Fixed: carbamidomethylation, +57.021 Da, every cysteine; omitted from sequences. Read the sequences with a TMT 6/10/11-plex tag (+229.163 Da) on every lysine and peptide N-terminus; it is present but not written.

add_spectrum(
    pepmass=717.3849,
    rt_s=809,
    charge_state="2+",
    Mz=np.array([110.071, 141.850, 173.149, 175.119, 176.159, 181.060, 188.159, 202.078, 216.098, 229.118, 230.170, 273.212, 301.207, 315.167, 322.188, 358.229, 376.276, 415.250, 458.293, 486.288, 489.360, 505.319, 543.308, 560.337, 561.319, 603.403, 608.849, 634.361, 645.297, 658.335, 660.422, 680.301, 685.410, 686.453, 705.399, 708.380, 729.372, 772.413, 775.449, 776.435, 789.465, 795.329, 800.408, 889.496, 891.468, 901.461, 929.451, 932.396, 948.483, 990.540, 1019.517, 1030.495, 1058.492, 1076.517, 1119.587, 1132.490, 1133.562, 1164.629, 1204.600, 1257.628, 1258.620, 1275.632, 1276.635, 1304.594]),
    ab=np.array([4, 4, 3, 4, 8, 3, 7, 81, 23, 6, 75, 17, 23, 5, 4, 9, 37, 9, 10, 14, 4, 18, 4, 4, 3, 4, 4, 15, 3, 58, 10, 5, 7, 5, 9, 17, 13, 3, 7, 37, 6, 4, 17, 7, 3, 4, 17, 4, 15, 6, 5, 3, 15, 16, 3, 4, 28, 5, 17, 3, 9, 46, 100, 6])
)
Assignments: 230.17 [whole tag] | 273.21 [a1] | 301.21 [b1] | 358.23 [b2] | 376.28 [y1] | 415.25 [b3] | 458.29 [a4] | 486.29 [b4] | 505.32 [y2] | 543.31 [b5] | 634.36 [y3] | 658.34 [b6] | 705.40 [y4] | 708.38 [precursor-H2O++] | 729.37 [b7] | 772.41 [a8] | 776.44 [y5] | 800.41 [b8] | 891.47 [y6] | 901.46 [a9] | 929.45 [b9] | 948.48 [y7] | 1019.52 [y8] | 1030.50 [a10] | 1058.49 [b10] | 1133.56 [y10]
Putative peptide: AGGAGDAAEEK, 99%
Modifications: only the fixed ones; Calculated mass: 1432.7564 Da; Error: -0.8 ppm; Share of listed intensity explained: 52%; Precursor neutral mass: 1432.755 Da; Peptide ends: one end was not made by the enzyme

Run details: Material from Chryseobacterium sp. P567 was analysed. Recorded for this sample: strain: WX1; material: cells; time: 24 h; medium: doxycycline degradation medium. Digestion protease: trypsin. MS/MS on Orbitrap Exploris 480, fragmentation by HCD.